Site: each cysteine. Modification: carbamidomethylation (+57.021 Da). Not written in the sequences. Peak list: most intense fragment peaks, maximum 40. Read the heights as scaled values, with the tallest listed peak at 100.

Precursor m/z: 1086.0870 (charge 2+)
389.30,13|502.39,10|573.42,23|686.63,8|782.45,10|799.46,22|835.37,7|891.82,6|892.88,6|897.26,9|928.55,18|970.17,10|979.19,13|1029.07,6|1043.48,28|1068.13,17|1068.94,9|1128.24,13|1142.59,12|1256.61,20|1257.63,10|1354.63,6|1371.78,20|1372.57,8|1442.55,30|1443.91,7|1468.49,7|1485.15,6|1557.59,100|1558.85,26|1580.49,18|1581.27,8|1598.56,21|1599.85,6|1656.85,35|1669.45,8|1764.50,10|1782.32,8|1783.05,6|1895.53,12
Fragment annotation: y3+ (389.30), y4+ (502.39), y5+ (573.42), y12++ or y6+ (686.63), b8-H2O+ or y7-NH3+ (782.45), y7+ (799.46), y16++ (892.88), b9-H2O+ (897.26), y8+ (928.55), y18-H2O++ (970.17), y18++ (979.19), y9+ (1043.48), b11+ (1128.24), y10+ (1142.59), y11+ (1256.61), y11+ iso1 (1257.63), y12+ (1371.78), y13+ (1442.55), b14-NH3+ (1468.49), y14+ (1557.59), b15+ (1598.56), y15+ (1656.85), b17+ (1783.05)
Candidates, best first:
1) ITTAQVDADNVDELIALIEK [90%]
Modified residues: none
Elemental formula: C94H159N23O35
Monoisotopic mass: 2170.1369 Da
Matched intensity: 72%
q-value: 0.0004
Species: Acetobacterium wieringae
Precursor neutral mass: 2170.159 Da

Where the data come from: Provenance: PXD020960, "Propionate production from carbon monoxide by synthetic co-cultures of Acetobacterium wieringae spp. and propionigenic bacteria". Species listed for the study: Acetobacterium wieringae and Anaerotignum neopropionicum DSM 3847. Cell pellets lysed in SDS buffer with sonication; 60 µg protein run shortly on SDS-PAGE, lane cut into four slices, reduced, alkylated, in-gel trypsin digested, C18 cleanup; nanoLC C18 reversed phase, LTQ-Orbitrap XL positive mode, data-dependent CID MS/MS, label-free quantitation. Conditions of this sample: strain: Acetobacterium wieringae strain JM + Anaerotignum neopropionicum DSM 3847; material: cell pellet; treatment: carbon monoxide with 20 mM acetate; medium: basal medium with 1 mM formate, 0.1 g/L yeast extract, 20 mM acetate, CO/N2/CO2 (50:30:20) headspace; time: day 15; extract: SDS lysate, in-gel trypsin digest; fraction: gel slice 2. The protein sample was treated with trypsin for digestion. For these spectra the fragmentation method was CID. Fragment m/z values are accurate only to about 0.5.